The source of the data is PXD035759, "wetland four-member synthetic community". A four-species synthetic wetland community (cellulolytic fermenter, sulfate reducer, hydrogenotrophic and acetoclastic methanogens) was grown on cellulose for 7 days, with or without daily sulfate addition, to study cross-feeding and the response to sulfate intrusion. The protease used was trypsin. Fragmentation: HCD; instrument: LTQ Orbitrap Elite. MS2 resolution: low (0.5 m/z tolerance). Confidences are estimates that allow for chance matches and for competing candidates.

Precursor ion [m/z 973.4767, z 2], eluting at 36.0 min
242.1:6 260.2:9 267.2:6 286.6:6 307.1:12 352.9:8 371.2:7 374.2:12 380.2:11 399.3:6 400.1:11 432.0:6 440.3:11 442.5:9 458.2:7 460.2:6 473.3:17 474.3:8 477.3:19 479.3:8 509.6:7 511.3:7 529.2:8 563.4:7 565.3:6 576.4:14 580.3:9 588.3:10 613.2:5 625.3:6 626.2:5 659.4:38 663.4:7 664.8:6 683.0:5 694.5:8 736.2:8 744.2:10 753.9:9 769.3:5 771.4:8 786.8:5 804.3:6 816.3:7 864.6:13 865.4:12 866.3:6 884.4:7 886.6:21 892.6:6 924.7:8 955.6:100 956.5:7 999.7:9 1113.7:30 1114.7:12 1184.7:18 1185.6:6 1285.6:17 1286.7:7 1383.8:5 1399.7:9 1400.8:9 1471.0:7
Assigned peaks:
y2 +IK 260.2
y3 +N 374.2
y4 +V 473.3
y5 +D 588.3
y6 +A 659.4
y8 +NI 886.6
y9 +I 999.7
y10 +N 1113.7
y11 +A 1184.7
y12 +T 1285.6
y13 +N 1399.7
y14++ +A 736.2
b4-H2O 371.2
b5-H2O 458.2
b6-H2O 529.2
b8-H2O 744.2
b9-NH3 816.3
y10 13C 1114.7
y11 13C 1185.6
y12 13C 1286.7
y13 13C 1400.8
Candidates, best first:
- ESGDSANTANINIADVNIK - firm
PTMs: none
Theoretical neutral mass: 1944.9389 Da
Bonds covered: 12 of 18
Protein match: Uncharacterized protein (Ccel_0402, B8I5X0)
Position in protein: 27-45
Precursor neutral mass: 1944.939 Da
Order taken from the database: E1-S5, N12-I13, I18-K19